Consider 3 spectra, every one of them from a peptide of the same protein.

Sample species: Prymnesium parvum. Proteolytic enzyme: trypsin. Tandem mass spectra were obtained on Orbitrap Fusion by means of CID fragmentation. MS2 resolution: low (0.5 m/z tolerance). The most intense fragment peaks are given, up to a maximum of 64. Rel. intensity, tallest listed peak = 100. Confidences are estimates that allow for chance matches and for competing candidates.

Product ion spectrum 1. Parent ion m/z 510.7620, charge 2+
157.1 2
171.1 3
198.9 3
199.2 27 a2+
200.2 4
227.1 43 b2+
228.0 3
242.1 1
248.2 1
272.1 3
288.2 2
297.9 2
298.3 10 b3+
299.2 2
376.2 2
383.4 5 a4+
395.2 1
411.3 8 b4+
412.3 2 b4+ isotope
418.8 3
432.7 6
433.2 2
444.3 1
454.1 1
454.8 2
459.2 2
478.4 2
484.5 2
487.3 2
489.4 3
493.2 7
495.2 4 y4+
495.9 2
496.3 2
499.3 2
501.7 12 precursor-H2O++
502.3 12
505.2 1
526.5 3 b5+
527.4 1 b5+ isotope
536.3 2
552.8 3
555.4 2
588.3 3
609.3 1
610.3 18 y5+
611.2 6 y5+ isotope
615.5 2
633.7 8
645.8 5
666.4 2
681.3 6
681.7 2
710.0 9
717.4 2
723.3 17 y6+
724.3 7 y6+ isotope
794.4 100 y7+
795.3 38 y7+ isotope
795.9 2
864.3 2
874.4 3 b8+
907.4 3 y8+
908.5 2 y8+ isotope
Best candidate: ILAIDC[Carbamidomethyl]GMK
Posterior probability: 99%
Also possible: -

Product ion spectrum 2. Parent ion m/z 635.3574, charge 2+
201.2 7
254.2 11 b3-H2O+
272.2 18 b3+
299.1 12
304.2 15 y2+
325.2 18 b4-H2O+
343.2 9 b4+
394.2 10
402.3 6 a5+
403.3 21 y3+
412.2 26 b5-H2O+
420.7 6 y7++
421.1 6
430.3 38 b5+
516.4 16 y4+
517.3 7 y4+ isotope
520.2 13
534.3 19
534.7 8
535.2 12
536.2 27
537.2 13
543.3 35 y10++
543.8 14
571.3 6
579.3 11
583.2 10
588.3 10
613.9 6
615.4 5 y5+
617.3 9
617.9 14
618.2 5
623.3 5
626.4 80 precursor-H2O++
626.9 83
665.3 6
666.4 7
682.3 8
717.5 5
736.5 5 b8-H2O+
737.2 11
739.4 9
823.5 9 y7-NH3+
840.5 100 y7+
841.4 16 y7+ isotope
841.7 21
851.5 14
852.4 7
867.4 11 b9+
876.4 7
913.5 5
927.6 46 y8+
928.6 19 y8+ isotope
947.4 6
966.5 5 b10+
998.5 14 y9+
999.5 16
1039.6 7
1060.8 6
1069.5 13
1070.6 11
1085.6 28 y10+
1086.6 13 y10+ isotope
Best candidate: ALSASPQVLVER
Posterior probability: 99%
Also possible: -

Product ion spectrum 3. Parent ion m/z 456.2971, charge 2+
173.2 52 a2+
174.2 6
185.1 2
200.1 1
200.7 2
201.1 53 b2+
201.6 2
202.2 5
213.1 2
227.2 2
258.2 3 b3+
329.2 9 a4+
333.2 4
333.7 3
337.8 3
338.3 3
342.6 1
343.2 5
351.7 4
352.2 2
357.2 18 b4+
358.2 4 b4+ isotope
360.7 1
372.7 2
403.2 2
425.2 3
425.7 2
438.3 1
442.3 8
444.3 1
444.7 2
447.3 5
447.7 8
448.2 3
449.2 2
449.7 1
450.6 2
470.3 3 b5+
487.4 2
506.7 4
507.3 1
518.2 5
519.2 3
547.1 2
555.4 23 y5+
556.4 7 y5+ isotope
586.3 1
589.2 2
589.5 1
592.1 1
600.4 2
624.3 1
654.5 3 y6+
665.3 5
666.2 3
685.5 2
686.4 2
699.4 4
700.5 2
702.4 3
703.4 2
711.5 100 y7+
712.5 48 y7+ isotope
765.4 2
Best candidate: SIGVLPVVK
Posterior probability: 99%
Also possible: -

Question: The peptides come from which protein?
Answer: Carbamoyl-phosphate synthase (glutamine-hydrolyzing) (AB1Y20_015083, A0AB34JXG6).